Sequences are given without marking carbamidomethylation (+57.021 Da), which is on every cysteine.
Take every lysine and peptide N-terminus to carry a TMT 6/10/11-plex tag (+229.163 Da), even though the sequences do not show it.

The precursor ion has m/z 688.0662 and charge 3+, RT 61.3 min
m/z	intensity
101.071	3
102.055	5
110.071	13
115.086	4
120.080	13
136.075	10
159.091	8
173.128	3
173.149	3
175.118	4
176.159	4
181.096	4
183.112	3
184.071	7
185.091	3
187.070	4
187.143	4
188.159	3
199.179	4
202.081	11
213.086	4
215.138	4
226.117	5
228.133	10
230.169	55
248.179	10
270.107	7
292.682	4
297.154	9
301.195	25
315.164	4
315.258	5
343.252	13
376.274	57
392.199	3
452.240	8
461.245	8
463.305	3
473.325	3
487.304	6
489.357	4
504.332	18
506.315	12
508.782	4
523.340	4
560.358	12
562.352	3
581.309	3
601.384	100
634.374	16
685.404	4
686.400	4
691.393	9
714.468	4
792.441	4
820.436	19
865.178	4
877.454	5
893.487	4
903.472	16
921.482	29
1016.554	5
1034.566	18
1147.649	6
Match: LYQGETLLNSLPQK
Assignment confidence: very high
Mods: only the fixed ones
Elemental formula: C88[13C]8H158N20[15N]2O27
Error: -5.2 ppm
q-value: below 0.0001
From protein: T-cell surface antigen CD2 (Cd2, P08920)
Location: 152-165
Measured neutral mass: 2061.177 Da
Stretches of unproven order: N9-S10
Explained peaks:
101.071	3	Q immonium
102.055	5	E immonium
110.071	13	unassigned
115.086	4	unassigned
120.080	13	unassigned
136.075	10	Y immonium
159.091	8	unassigned
173.128	3	unassigned
173.149	3	unassigned
175.118	4	unassigned
176.159	4	unassigned
181.096	4	unassigned
183.112	3	unassigned
184.071	7	internal NS-H2O
185.091	3	unassigned
187.070	4	internal GE
187.143	4	internal TL-CO
188.159	3	unassigned
199.179	4	unassigned
202.081	11	internal NS
213.086	4	unassigned
215.138	4	internal TL
226.117	5	internal PQ
228.133	10	internal LN
230.169	55	intact tag
248.179	10	unassigned
270.107	7	unassigned
292.682	4	y3-NH3++
297.154	9	internal LNS-H2O
301.195	25	y3++
315.164	4	internal LNS
315.258	5	a1
343.252	13	b1
376.274	57	y1
392.199	3	unassigned
452.240	8	unassigned
461.245	8	unassigned
463.305	3	unassigned
473.325	3	unassigned
487.304	6	y2-NH3
489.357	4	unassigned
504.332	18	y2
506.315	12	b2
508.782	4	unassigned
523.340	4	unassigned
560.358	12	unassigned
562.352	3	y8-H2O++
581.309	3	unassigned
601.384	100	y3
634.374	16	b3
685.404	4	unassigned
686.400	4	y10++
691.393	9	b4
714.468	4	y4
792.441	4	a5
820.436	19	b5
865.178	4	unassigned
877.454	5	unassigned
893.487	4	a6
903.472	16	b6-H2O
921.482	29	b6
1016.554	5	b7-H2O
1034.566	18	b7
1147.649	6	b8

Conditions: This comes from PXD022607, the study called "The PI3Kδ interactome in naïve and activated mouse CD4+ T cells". Biological source: Mus musculus. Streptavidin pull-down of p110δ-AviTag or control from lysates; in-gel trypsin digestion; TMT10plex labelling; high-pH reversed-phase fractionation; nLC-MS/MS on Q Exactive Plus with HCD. Recorded for this sample: material: CD4+ T cell blasts; extract: streptavidin affinity purification; mixed: p110δ-AviTag vs control pull-down, unstimulated vs TCR-stimulated. Digestion enzyme: trypsin. Fragmentation by HCD; spectra measured on Q Exactive Plus.